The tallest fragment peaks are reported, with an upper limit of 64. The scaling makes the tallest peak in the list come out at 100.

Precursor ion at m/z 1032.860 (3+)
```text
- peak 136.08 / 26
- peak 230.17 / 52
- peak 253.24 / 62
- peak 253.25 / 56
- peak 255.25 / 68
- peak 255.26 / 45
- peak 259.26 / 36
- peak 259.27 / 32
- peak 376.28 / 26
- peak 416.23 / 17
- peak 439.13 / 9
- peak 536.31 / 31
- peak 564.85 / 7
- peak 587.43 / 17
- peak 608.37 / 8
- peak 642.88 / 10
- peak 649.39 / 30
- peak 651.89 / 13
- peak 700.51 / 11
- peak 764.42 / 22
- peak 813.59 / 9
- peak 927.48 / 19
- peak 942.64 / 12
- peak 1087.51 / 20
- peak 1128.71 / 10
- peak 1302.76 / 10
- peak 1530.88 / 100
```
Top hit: (tmt)-K(tmt)IIEGESSLDAYNMC(cam)YDLC(cam)K(tmt) (99%)
Modified residues: a TMT 6/10/11-plex tag on the N-terminus, a TMT 6/10/11-plex tag on K1, carbamidomethylation on C15, carbamidomethylation on C19 and a TMT 6/10/11-plex tag on K20 | Calculated mass: 3095.5586 Da | Intensity explained: 58% | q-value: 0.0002 | Species: Mytilus galloprovincialis | Neutral mass: 3095.558 Da | Order taken from the database: G5-E6, L9-D10, A11-M14
Assigned peaks: 136.08 (immonium Y), 230.17 (cleaved tag), 376.28 (y1), 439.13 (internal-C(cam)YD), 536.31 (y2), 564.85 (b6(2+)), 587.43 (b1), 608.37 (b7(2+)), 642.88 (b8-H2O(2+)), 649.39 (y3), 651.89 (b8(2+)), 700.51 (b2), 764.42 (y4), 813.59 (b3), 927.48 (y5), 942.64 (b4), 1087.51 (y6), 1128.71 (b6), 1302.76 (b8), 1530.88 (b10)

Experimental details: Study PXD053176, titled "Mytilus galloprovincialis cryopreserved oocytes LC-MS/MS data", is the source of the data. The sample was obtained from Mytilus galloprovincialis. Conditions of this sample: material: oocytes; multiplexed conditions: seawater control, DMSO 1.5 M, ethylene glycol 1.5 M, each cryoprotectant with flash freezing or monitored slow freezing; fraction: 5. The peptides come from proteins digested with trypsin. Run on LTQ Orbitrap Elite.